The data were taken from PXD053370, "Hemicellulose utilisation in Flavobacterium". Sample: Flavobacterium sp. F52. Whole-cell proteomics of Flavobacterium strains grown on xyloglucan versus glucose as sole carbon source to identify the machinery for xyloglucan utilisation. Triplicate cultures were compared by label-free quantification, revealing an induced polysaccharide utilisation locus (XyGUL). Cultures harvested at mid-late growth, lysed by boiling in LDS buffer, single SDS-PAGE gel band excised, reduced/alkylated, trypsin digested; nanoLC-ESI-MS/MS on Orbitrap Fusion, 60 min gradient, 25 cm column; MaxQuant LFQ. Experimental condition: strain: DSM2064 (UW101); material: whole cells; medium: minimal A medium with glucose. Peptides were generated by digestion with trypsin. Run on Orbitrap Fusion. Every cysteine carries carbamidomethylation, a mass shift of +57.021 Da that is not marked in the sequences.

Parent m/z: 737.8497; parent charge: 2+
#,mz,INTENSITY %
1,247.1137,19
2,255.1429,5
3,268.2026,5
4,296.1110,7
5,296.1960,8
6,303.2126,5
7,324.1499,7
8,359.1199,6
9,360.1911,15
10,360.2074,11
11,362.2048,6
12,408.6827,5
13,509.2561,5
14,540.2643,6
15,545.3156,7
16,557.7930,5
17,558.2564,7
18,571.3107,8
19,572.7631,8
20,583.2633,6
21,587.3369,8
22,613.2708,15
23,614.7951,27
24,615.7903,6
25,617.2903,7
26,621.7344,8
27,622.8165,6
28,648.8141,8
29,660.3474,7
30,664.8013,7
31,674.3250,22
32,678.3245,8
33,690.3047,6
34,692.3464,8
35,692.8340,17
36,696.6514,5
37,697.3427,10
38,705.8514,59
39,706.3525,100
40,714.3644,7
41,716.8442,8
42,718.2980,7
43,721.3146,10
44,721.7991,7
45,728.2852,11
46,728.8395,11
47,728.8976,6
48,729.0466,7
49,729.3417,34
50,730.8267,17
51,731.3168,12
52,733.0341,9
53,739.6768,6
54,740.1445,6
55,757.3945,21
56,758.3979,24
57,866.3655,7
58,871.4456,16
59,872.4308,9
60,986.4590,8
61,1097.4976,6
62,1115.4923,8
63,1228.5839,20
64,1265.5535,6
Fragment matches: y2 at 303.2126; y4 at 545.3156; y5 at 660.3474; y6 at 757.3945; y7 at 871.4456; y8 at 986.4590; y9 at 1115.4923; y9²⁺ at 558.2564; y10 at 1228.5839; y10²⁺ at 614.7951; b2 at 247.1137; b3 at 360.1911; b6 at 718.2980; y9-H2O at 1097.4976; b3-CH4SO at 296.1960; b5-CH4SO at 540.2643; a6 at 690.3047; precursor-CH4SO²⁺ at 705.8514; precursor-H2O²⁺ at 728.8395; precursor-NH3²⁺ at 729.3417; internal EDN at 359.1199; precursor-CH4SO²⁺+i at 706.3525
Peptide call: M(+15.99)VIEDNPDNQKR
Probability correct: 0.99
Molecular formula: C59H99N19O23S | Share of listed intensity explained: 52% | Bonds covered: 8 of 11 | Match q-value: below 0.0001 | Measured neutral mass: 1473.685 Da